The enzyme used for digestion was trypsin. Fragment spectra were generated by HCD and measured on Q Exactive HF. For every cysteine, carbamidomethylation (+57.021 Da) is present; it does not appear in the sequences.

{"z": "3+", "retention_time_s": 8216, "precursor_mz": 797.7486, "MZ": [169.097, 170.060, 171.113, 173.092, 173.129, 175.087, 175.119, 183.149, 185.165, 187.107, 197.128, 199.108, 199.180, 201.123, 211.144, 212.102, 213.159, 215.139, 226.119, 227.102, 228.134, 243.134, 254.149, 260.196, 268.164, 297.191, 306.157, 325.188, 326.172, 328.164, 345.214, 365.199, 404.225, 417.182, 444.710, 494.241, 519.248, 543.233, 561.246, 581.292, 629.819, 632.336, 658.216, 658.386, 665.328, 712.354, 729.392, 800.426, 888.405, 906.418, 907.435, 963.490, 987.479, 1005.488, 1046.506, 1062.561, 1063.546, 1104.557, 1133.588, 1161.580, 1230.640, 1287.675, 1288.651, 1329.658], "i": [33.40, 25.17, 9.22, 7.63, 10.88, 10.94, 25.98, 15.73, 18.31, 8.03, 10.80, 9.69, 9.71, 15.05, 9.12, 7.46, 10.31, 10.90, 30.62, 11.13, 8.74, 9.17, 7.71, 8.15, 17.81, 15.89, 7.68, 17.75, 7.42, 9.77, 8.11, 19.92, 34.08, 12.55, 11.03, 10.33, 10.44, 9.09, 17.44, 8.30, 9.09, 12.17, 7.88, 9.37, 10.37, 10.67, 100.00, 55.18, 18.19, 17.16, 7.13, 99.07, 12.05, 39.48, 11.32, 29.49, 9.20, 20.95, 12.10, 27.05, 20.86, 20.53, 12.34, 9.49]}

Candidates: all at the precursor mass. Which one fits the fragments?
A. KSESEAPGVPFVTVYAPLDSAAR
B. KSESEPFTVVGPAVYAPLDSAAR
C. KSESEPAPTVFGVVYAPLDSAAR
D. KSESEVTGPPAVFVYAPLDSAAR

Select B (KSESEPFTVVGPAVYAPLDSAAR). Number of matched b and y ions: 13 for A, 21 for B, 13 for C and 13 for D.

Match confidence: very high, 99%
Assigned peaks: 169.097 = int(PA), 171.113 = int(AV), 173.092 = b3^2+, 173.129 = int(TV-CO), 175.119 = y1, 183.149 = int(PL-CO), 199.108 = b2-NH3, 201.123 = int(TV), 211.144 = int(PL), 226.119 = int(GPA), 227.102 = int(EP), 254.149 = int(VGP), 268.164 = int(PAV), 325.188 = int(VGPA), 326.172 = int(PLD), 365.199 = y7^2+, 404.225 = y4, 444.710 = b8-H2O^2+, 494.241 = b9-H2O^2+, 519.248 = y5, 543.233 = b5-H2O, 561.246 = b5, 581.292 = b11^2+, 629.819 = b12^2+, 632.336 = y6, 712.354 = y7-NH3, 729.392 = y7, 800.426 = y8, 888.405 = b8-H2O, 906.418 = b8, 963.490 = y9, 987.479 = b9-H2O, 1005.488 = b9, 1062.561 = y10, 1104.557 = b10, 1133.588 = y11, 1161.580 = b11, 1230.640 = y12, 1287.675 = y13, 1329.658 = b13